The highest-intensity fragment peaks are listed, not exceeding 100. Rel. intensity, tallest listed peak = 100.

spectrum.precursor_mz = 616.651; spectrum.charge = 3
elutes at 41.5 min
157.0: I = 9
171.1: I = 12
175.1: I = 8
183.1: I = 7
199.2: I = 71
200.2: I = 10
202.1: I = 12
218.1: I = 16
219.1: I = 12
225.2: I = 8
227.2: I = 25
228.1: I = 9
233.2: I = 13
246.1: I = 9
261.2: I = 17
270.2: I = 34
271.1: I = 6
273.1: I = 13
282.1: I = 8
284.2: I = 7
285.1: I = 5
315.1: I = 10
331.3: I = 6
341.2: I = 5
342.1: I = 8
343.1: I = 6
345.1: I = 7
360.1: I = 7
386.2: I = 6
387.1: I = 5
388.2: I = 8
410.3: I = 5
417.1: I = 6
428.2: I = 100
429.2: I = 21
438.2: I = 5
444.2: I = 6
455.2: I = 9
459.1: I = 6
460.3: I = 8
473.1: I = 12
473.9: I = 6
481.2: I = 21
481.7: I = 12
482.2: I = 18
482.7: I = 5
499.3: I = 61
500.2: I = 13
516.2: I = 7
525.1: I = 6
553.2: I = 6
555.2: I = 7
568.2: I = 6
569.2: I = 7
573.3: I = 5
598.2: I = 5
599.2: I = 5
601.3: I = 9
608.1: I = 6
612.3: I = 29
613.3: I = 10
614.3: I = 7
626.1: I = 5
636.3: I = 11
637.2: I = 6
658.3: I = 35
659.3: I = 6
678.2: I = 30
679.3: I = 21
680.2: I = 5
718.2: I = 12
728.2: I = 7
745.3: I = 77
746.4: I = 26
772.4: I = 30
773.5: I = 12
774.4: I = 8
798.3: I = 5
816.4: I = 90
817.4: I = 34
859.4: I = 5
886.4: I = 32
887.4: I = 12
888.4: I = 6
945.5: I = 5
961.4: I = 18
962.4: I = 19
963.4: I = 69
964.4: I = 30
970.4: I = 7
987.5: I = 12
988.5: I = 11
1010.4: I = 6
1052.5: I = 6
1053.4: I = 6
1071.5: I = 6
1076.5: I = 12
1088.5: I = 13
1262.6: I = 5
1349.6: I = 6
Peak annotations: 218.1 = y2 +AK, 331.3 = y3 +L, 612.3 = y6 +LAP, 772.4 = y7 +C[Carbamidomethyl], 886.4 = y8 +N, 987.5 = y9 +T, 1088.5 = y10 +T, 1262.6 = y11 +C[Propionamide], 227.2 = b2 +II, 962.4 = b9, 481.7 = b9++, 1076.5 = b10 +N, 816.4 = b15++, 1071.5 = y10-NH3, 569.2 = b6-NH3, 199.2 = a2, 428.2 = y4 or b4, 481.2 = b5-H2O or y5-H2O, 499.3 = y5 or b5, 613.3 = y6 M+1, 773.5 = y7 M+1, 887.4 = y8 M+1
Possible identities:
* IISNASC[Propionamide]TTNC[Carbamidomethyl]LAPLAK (confidence 0.85)
Modified residues: propionamide on C7 and carbamidomethylation on C11; Chemical formula: C77H134N22O26S2; Monoisotopic mass: 1846.9281 Da; Explained intensity: 40%; Bond coverage: 9 of 16; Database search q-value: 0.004; Protein match: Glyceraldehyde-3-phosphate dehydrogenase (GAPDH, P04406); Position in protein: 146-162; Observed mass: 1846.931 Da

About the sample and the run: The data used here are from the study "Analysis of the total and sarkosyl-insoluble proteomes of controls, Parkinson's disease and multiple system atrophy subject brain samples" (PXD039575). Derived from Homo sapiens. Brain extracts (total solubilized or sarkosyl-insoluble) in Laemmli buffer, short SDS-PAGE stacking, in-gel trypsin digestion; nanoLC C18 4-40% gradient over 105 min, Orbitrap Fusion Lumos positive DDA, HCD, ion-trap MS/MS, label-free quantification. Conditions of this sample: material: post-mortem brain tissue. The digest was prepared with trypsin. Precursors were fragmented using HCD; instrument: Orbitrap Fusion Lumos. Fragment m/z values are accurate only to about 0.5.